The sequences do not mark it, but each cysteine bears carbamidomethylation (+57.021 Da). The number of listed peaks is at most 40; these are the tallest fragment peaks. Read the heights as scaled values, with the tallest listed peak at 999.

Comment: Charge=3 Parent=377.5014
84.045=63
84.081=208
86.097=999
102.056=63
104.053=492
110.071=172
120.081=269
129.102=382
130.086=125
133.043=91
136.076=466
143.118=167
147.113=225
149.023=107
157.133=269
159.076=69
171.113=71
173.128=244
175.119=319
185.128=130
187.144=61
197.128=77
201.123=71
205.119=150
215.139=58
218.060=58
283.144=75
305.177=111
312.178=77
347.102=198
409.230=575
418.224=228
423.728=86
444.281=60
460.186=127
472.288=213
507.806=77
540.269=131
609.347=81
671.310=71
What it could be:
1. CGELMMPHR (high, 99%)
PTMs: only the fixed ones | Chemical formula: C45H75N15O13S3 | Error: -0.6 ppm | Backbone bonds with an ion: 7 of 8 | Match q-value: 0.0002 | Observed mass: 1129.482 Da | Residues the ladder does not order: C1-G2
Annotation:
Imm-E-H2O: 84.045
Imm-L/I: 86.097
Imm-E: 102.056
Imm-M: 104.053
Imm-H: 110.071
a1: 133.043
y1: 175.119
y3++: 205.119
b2: 218.060
y2: 312.178
b3: 347.102
y3: 409.230
b4: 460.186
y4: 540.269
y5: 671.310

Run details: The proteins had been digested by trypsin.